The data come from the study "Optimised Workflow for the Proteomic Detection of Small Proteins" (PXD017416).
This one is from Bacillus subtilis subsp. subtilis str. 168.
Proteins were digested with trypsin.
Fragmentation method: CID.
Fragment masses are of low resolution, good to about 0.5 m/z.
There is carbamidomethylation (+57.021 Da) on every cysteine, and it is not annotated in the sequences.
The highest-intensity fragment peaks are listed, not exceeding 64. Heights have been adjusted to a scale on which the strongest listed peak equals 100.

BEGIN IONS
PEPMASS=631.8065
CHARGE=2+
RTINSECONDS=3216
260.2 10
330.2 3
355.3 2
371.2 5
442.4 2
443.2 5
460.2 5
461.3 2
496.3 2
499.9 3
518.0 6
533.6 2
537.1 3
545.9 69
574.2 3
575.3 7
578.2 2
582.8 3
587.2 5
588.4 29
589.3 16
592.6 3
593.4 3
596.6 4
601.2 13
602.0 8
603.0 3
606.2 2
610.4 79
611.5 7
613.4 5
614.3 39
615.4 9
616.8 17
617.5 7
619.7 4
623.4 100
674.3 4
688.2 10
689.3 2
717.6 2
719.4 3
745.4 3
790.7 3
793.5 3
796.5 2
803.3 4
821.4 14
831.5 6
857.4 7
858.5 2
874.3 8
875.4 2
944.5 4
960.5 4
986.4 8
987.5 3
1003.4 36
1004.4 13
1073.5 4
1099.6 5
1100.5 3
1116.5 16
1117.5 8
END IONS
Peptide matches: {"(+43.01)-EMREVGEEIK": "90%"}
Modifications: carbamylation on the N-terminus | Calculated mass: 1261.5973 Da | Share of listed intensity explained: 35% | Bonds covered: 8 of 9 | Protein match: Serine--tRNA ligase (serS, P37464) | Species: Bacillus subtilis | Neutral mass: 1261.598 Da
Peak assignments: 545.9 y9²⁺, 1003.4 b8, 1116.5 b9, 1004.4 b8 13C, 260.2 y2, 688.2 b5, 874.3 b7, 1117.5 b9 13C, 986.4 b8-NH3, 575.3 y5, 857.4 b7-NH3, 371.2 y3-H2O, 460.2 b3, 443.2 b3-NH3, 674.3 y6, 1073.5 y9-NH3, 987.5 b8-NH3 13C, 745.4 b6, 858.5 b7-NH3 13C, 875.4 b7 13C, 689.3 b5 13C, 461.3 b3 13C